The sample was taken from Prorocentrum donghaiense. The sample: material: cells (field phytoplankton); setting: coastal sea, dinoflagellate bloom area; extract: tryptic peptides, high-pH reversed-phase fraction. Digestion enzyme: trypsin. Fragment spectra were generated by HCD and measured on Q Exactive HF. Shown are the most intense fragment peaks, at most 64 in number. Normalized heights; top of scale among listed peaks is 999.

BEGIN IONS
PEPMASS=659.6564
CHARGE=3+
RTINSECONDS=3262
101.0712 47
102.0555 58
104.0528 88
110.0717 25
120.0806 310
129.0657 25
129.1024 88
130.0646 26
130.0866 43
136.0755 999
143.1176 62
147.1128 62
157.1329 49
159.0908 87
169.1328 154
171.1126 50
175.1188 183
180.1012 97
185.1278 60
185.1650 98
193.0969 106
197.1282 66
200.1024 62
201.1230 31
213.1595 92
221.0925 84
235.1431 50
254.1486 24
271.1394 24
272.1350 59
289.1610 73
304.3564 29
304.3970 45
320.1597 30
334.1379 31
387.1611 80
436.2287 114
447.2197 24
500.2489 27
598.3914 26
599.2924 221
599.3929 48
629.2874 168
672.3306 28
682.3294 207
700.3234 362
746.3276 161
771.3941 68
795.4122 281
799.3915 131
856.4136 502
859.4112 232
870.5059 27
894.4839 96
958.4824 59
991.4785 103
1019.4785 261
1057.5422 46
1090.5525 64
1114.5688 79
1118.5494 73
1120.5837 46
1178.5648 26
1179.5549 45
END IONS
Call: RDDLEAVGYVLM(ox)YFNR
Estimated probability: 99%
Modifications: oxidation on M12; Formula: C88H133N23O27S; Explained intensity: 81%; Bonds covered: 14 of 15; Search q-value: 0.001; Protein match: Casein kinase I (PCOR1329_LOCUS78907, A0ABN9XVH7)
Peak assignments: y1 175.1188 | y2 289.1610 | y3 436.2287 | y4 599.2924 | y5 746.3276 | y6 859.4112 | y7 958.4824 | y9 1178.5648 | b2 272.1350 | b3 387.1611 | b4 500.2489 | b5 629.2874 | b6 700.3234 | b7 799.3915 | b8 856.4136 | b9 1019.4785 | b10 1118.5494 | y5-CH4SO 682.3294 | y6-CH4SO 795.4122 | y7-CH4SO 894.4839 | y8-CH4SO 1057.5422 | y9-CH4SO 1114.5688 | a6 672.3306 | a7 771.3941 | a9 991.4785 | a10 1090.5525 | int AV-CO 143.1176 | int AV 171.1126 | int VL-CO 185.1650 | int GY-CO 193.0969 | int VL 213.1595 | int GY 221.0925 | int VGY 320.1597 | Imm-E 102.0555 | Imm-M 104.0528 | Imm-F 120.0806 | Imm-Y 136.0755